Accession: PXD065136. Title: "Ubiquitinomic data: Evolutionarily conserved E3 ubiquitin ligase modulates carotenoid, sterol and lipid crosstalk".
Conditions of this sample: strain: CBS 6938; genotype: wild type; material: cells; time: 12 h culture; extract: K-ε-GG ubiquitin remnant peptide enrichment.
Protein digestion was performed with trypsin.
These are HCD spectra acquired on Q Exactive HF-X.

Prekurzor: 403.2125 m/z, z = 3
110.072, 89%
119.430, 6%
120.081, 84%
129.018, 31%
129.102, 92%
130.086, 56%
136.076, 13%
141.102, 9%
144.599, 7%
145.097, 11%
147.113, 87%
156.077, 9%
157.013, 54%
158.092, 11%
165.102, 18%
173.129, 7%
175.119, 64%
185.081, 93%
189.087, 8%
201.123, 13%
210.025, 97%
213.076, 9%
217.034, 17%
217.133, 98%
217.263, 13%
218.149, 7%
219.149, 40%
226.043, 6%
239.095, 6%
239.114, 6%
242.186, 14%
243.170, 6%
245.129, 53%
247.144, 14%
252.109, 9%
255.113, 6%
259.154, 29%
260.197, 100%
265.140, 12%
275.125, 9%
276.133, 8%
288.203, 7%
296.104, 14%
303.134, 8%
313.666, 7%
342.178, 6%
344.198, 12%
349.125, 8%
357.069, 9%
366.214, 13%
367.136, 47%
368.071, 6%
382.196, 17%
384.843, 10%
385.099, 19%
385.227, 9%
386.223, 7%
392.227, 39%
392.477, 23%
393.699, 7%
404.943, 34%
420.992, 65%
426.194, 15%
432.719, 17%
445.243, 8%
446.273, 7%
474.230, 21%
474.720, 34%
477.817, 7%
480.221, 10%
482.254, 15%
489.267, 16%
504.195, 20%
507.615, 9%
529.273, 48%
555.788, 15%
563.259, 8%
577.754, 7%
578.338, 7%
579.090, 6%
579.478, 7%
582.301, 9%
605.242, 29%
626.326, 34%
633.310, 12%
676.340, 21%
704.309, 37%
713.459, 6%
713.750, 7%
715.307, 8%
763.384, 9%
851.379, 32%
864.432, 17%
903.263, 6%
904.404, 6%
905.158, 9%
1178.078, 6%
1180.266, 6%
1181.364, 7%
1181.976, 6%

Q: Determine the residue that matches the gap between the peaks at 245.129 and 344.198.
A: Spacing 99.069 -> valine (V), residue mass 99.068.

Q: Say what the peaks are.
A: 147.113 [y1 +K], 260.197 [y2 +L], 489.267 [y4 +ND], 626.326 [y5 +H], 313.666 [y5²⁺], 763.384 [y6 +H], 382.196 [y6²⁺], 864.432 [y7 +T], 432.719 [y7²⁺], 482.254 [y8²⁺ +V], 555.788 [y9²⁺ +F], 245.129 [b2 +PF], 344.198 [b3 +V], 445.243 [b4 +T], 582.301 [b5 +H], 474.720 [b8²⁺ +HND], 129.102 [y1-H2O], 130.086 [y1-NH3], 242.186 [y2-H2O], 243.170 [y2-NH3], 217.133 [a2], 367.136 [int. HND], 480.221 [int. HNDL], 504.195 [int. HHND], 110.072 [imm(H)], 120.081 [imm(F)]

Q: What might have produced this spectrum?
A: PFVTHHNDLK - firm

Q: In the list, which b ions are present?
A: b2, b3, b4, b5 and b8.